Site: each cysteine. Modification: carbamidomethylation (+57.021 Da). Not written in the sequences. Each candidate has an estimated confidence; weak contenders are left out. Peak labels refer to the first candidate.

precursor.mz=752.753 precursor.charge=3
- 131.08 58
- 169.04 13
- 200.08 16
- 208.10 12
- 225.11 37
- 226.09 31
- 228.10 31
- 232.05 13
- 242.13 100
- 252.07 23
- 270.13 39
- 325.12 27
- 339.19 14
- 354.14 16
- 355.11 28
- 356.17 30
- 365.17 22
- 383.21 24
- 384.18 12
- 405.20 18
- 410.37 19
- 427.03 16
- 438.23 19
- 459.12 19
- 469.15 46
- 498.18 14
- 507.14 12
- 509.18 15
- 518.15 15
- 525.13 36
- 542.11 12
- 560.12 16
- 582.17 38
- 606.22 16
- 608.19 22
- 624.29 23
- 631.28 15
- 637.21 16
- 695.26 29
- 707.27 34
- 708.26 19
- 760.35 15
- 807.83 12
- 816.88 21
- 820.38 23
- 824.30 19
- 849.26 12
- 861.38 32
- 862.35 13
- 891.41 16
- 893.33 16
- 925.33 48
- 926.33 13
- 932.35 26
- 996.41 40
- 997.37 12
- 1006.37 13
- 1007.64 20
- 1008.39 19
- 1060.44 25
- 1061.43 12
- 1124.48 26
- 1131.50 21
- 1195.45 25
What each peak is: y3 +FM[Oxidation]R = 469.15 | y4 +L = 582.17 | y5 +I = 695.26 | y6 +E = 824.30 | y7 +T = 925.33 | y8 +A = 996.41 | y9 +Q = 1124.48 | y10 +A = 1195.45 | y14²⁺ = 816.88 | b2 +LQ = 242.13 | b3 +P = 339.19 | b6 +ATL = 624.29 | b8 +PQ = 849.26 | b12²⁺ = 631.28 | b6-H2O = 606.22 | y7 M+1 = 926.33 | y8 M+1 = 997.37
Ranking:
* LQPATLPQVLAQATEILFM[Oxidation]R (confident, 99%)
Mods: oxidation on M19 | Calculated monoisotopic mass: 2255.2348 Da | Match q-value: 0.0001 | Protein's organism: Drosophila melanogaster | Measured neutral mass: 2255.237 Da

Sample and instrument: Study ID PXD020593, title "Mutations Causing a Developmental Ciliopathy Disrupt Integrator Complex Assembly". Species listed for the study: Drosophila melanogaster and Homo sapiens. Protein cleavage by trypsin. Acquisition was done on Orbitrap Fusion. Fragments were measured at unit resolution, so match them within 0.5 m/z.